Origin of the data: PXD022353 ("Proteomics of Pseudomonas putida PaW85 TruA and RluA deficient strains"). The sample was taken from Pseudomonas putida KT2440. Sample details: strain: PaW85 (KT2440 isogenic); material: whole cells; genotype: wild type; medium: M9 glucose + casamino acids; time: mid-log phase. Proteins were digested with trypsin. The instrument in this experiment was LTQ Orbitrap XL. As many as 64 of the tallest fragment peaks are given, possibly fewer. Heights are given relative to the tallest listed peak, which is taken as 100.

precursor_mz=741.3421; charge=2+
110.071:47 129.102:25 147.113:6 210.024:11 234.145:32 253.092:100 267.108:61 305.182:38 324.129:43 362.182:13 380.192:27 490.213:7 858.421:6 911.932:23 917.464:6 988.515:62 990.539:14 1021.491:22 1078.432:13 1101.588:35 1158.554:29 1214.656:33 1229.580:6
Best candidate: DHAHYFSYGVASK (0.99)
Modified residues: none
Backbone bonds with an ion: 8 of 12
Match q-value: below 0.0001
From protein: Beta-lactamase (ampC, Q88IX3)
Protein's organism: Pseudomonas putida
Fragment annotation: imm. H 110.071, y(1)-H2O 129.102, y(1) 147.113, y(2) 234.145, b(2) 253.092, y(3) 305.182, b(3) 324.129, y(8) 858.421, y(9) 1021.491, b(9) 1078.432, y(10) 1158.554, y(11) 1229.580